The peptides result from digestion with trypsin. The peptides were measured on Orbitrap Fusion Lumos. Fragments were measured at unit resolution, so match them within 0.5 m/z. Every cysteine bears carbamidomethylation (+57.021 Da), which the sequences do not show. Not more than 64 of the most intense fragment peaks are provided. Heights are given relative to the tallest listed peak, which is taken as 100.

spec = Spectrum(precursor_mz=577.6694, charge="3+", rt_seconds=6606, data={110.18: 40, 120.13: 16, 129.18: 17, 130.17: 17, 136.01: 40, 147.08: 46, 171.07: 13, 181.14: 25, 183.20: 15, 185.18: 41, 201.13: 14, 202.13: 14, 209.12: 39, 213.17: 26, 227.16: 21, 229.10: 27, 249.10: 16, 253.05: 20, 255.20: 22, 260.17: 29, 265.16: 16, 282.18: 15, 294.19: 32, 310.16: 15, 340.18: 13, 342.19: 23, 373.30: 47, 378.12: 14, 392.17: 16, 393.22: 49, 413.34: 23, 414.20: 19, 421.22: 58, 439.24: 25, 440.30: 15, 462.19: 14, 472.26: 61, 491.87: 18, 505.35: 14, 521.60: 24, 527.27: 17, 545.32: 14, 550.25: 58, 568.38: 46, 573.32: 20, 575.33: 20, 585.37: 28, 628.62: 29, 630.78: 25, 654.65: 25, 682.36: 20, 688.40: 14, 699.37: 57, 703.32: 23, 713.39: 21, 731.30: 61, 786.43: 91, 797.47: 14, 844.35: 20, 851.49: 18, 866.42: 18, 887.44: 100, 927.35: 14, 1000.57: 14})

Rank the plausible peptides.
1. EPIVEYLTSNIVLLK, 0.99

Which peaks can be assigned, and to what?
* 887.44 = y8+
* 786.43 = y7+
* 472.26 = y4+
* 731.30 = b6+
* 421.22 = b4-H2O+
* 550.25 = b5-H2O+
* 699.37 = y6+
* 373.30 = y3+
* 147.08 = y1+
* 568.38 = b5+ or y5-NH3+
* 136.01 = immonium Y
* 260.17 = y2+
* 585.37 = y5+
* 439.24 = b4+
* 630.78 = b11++
* 703.32 = a6+
* 227.16 = b2+
* 844.35 = b7+
* 682.36 = y6-NH3+
* 1000.57 = y9+
* 340.18 = b3+

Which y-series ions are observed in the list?
y1, y2, y3, y4, y5, y6, y7, y8 and y9.

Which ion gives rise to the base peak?
The annotation at m/z 887.44 is y8+, which stands for the last 8 residues (TSNIVLLK), charge 1+.

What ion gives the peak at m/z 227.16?
The signal at m/z 227.16 corresponds to b2+, namely the first 2 residues (EP), charge 1+.

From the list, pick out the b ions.
b2, b3, b4, b6, b7 and b11.